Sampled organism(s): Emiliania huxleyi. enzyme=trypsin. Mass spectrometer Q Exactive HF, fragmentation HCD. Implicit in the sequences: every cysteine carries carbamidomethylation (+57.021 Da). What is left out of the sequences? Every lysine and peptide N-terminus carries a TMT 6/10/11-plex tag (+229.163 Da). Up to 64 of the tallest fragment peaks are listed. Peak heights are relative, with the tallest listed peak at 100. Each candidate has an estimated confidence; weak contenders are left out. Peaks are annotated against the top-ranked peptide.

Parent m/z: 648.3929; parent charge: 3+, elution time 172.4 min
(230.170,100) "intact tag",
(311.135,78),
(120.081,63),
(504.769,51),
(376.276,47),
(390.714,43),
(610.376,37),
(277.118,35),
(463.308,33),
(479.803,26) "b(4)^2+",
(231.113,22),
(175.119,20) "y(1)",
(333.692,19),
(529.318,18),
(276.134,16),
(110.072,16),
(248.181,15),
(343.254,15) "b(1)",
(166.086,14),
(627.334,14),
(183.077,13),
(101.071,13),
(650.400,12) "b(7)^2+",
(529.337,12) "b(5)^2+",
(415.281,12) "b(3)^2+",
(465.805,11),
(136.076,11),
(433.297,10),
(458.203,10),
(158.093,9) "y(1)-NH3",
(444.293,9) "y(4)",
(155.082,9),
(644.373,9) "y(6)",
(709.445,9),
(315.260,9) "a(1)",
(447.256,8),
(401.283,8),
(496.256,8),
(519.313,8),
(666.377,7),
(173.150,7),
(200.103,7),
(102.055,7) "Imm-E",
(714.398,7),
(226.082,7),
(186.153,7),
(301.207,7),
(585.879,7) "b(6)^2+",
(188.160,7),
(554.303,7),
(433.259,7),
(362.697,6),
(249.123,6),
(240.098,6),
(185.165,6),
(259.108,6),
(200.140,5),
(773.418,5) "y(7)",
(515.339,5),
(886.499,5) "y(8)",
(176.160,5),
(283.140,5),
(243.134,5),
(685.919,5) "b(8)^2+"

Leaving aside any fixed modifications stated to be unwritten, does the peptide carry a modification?
No, none.

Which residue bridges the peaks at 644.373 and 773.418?
The step is 129.045; glutamate (E) has residue mass 129.043 and matches it.

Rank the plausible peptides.
* LKEEVIEAEVLGR (99%)

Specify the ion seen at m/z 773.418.
Peak m/z 773.418 -> y(7): the last 7 residues (EAEVLGR), charge 1+.

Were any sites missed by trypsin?
1: after K2.

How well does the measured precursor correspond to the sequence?
Referenced to the computed m/z of 648.3908, the error is +3.3 ppm.